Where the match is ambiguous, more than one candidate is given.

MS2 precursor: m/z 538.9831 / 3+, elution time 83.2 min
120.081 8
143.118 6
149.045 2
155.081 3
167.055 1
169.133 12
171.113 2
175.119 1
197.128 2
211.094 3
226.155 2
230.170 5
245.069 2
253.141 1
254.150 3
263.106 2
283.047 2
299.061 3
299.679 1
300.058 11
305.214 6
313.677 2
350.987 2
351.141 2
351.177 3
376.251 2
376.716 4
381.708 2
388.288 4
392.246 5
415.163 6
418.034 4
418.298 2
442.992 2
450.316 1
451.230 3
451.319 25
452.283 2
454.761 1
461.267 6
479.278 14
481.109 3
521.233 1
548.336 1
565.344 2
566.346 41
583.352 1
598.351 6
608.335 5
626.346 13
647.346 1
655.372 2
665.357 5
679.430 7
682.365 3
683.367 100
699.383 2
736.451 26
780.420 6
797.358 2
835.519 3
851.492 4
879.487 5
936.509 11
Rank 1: [TMTpro]-SSFGPVGLDK[TMTpro] [0.99]
Modifications: a TMTpro tag on the N-terminus and a TMTpro tag on K10; Elemental formula: C61[13C]14H121N13[15N]4O21; Monoisotopic mass: 1613.9274 Da; Precursor error: +0.0 ppm; Intensity explained: 78%; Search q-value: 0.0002; Organism: Mus musculus
Fragment assignments:
m/z 120.081: imm F
m/z 143.118: internal GL-CO
m/z 155.081: internal GP
m/z 169.133: internal PV-CO
m/z 171.113: internal GL
m/z 197.128: internal PV
m/z 254.150: internal GPV
m/z 305.214: tag ion
m/z 392.246: b1
m/z 451.319: y1
m/z 461.267: b2-H2O
m/z 479.278: b2
m/z 548.336: y2-H2O
m/z 566.346: y2
m/z 598.351: a3
m/z 608.335: b3-H2O
m/z 626.346: b3
m/z 655.372: a4
m/z 665.357: b4-H2O
m/z 679.430: y3
m/z 683.367: b4
m/z 736.451: y4
m/z 780.420: b5
m/z 835.519: y5
m/z 851.492: a6
m/z 879.487: b6
m/z 936.509: b7

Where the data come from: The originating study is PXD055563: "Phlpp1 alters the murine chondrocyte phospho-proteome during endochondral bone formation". Species of origin: Mus musculus. Conditions of this sample: material: chondrocytes; extract: phosphopeptide enriched (Fe-NTA); fraction: 11. Protein digestion was performed with trypsin. Spectra were acquired on Orbitrap Fusion Lumos.